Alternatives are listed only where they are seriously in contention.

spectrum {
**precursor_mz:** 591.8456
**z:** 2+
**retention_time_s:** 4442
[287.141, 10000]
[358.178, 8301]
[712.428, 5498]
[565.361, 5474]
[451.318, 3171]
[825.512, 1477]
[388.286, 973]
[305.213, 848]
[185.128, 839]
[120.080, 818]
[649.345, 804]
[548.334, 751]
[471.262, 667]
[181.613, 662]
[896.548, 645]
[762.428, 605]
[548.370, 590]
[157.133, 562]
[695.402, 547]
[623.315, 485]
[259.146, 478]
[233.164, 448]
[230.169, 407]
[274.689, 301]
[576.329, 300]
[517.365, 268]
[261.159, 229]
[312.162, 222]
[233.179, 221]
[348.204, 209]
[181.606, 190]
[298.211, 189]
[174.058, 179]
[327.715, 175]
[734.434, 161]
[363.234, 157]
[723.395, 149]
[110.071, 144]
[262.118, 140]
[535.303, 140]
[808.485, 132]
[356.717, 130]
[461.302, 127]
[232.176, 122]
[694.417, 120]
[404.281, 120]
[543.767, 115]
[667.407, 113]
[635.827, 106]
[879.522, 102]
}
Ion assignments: y_1 (451.318) | y_2 (565.361) | y_3 (712.428) | y_4 (825.512) | y_5 (896.548) | b_1 (174.058) | b_2 (287.141) | b_3 (358.178) | b_4 (471.262) | y_2-NH3 (548.334) | y_3-H2O (694.417) | y_3-NH3 (695.402) | y_4-NH3 (808.485) | y_5-NH3 (879.522) | a_2 (259.146) | internal IA-CO (157.133) | internal IA (185.128) | internal LF-CO (233.164) | internal LF (261.159) | internal FN (262.118) | internal IAL (298.211) | imm F (120.080) | cleaved tag (305.213)
Candidate: [Acetyl]-MIALFNK[TMTpro]
Estimated confidence: 0.99
Mods: acetylation on the N-terminus and a TMTpro tag on K7; Elemental formula: C49[13C]7H92N10[15N]2O13S; Monoisotopic mass: 1181.6803 Da; Matched intensity: 84%; Cleavages seen: 6 of 6; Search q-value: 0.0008; Protein's organism: Homo sapiens

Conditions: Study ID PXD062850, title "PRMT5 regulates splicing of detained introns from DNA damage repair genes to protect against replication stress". Sample from Homo sapiens. The sample: material: Merkel cell carcinoma cells. The protein sample was treated with trypsin for digestion. MS instrument: Orbitrap Eclipse | fragmentation: HCD.